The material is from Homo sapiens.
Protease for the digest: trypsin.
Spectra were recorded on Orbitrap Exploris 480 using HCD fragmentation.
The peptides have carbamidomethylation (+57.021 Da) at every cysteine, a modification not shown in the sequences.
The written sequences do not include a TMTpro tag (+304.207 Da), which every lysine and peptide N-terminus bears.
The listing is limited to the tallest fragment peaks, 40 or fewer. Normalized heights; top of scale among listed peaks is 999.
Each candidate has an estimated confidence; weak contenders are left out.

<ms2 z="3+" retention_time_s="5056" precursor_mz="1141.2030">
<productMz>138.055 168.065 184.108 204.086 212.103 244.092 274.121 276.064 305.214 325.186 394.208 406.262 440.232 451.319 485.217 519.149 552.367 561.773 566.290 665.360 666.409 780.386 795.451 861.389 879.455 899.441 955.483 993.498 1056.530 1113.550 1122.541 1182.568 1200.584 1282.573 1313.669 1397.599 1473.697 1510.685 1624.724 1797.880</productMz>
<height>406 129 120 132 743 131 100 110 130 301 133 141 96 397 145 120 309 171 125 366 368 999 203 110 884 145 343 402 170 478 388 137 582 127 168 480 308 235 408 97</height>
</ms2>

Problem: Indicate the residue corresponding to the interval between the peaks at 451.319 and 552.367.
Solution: Between the peaks lies a gap of 101.048, matching threonine (T), for which the residue mass is 101.048.

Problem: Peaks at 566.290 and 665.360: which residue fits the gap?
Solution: They sit 99.070 apart, and that matches valine (V) (residue mass 99.068).

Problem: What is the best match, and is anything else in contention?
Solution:
#1 TCVDVNECDLNPNICLSGTCENTK	0.99

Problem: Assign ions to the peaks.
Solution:
mz,ion
184.11,int. NP-CO
212.10,int. NP
244.09,int. NE
274.12,int. IC
276.06,int. CD
305.21,intact tag
325.19,int. LNP
406.26,b_1
451.32,y_1
485.22,int. PNIC
519.15,int. NECD
552.37,y_2
566.29,b_2
665.36,b_3
666.41,y_3
780.39,b_4
795.45,y_4
879.46,b_5
899.44,y_13^2+
955.48,y_5
993.50,b_6
1056.53,y_6
1113.55,y_7
1122.54,b_7
1182.57,y_8-H2O
1200.58,y_8
1282.57,b_8
1313.67,y_9
1397.60,b_9
1473.70,y_10
1510.69,b_10
1624.72,b_11
1797.88,y_13

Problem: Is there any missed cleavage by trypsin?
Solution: Missed cleavages: none.

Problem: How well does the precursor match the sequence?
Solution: We calculate m/z 1141.2044, so the error is -1.3 ppm.

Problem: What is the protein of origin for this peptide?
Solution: Fibrillin-1 (FBN1, P35555), residues 1277 to 1300.

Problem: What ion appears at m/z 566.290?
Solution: m/z 566.290: b_2, the first 2 residues (TC), charge 1+.